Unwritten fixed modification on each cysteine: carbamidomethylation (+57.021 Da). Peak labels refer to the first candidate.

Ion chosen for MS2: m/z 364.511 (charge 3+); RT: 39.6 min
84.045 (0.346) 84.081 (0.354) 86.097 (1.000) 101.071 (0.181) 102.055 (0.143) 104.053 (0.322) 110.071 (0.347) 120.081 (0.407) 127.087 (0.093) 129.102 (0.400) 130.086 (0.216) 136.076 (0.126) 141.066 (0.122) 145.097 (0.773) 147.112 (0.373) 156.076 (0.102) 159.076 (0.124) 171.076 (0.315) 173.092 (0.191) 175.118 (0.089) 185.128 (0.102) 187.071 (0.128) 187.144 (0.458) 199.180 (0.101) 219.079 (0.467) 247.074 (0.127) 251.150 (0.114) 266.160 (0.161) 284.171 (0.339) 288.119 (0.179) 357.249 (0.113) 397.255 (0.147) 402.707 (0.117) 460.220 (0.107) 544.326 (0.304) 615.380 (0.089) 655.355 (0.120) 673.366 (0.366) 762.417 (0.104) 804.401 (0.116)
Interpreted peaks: 147.112 (y1 +K), 284.171 (y2 +H), 397.255 (y3 +L), 544.326 (y4 +F), 673.366 (y5 +E), 804.401 (y6 +M), 402.707 (y6++), 460.220 (y7++ +D), 173.092 (b2 +TA), 288.119 (b3 +D), 129.102 (y1-H2O), 130.086 (y1-NH3), 266.160 (y2-H2O), 655.355 (y5-H2O), 145.097 (a2), 159.076 (internal AD-CO), 187.071 (internal AD), 219.079 (internal DM-CO), 247.074 (internal DM), 251.150 (internal LH), 84.045 (imm E-H2O), 84.081 (imm K-NH3), 86.097 (imm L/I), 102.055 (imm E), 104.053 (imm M), 110.071 (imm H), 120.081 (imm F)
Possible identities: {"TADMEFLHK": "99%"}
PTMs: none | Elemental formula: C48H74N12O15S | Calculated monoisotopic mass: 1090.5117 Da | Matched intensity: 80% | Bond coverage: 7 of 8 | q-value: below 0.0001 | Neutral mass: 1090.511 Da | Order not fixed by the main ion series: T1-A2

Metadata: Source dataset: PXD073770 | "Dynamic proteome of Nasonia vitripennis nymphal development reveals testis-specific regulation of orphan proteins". The sample is from Nasonia vitripennis. Enzyme: trypsin. The instrument was Q Exactive HF.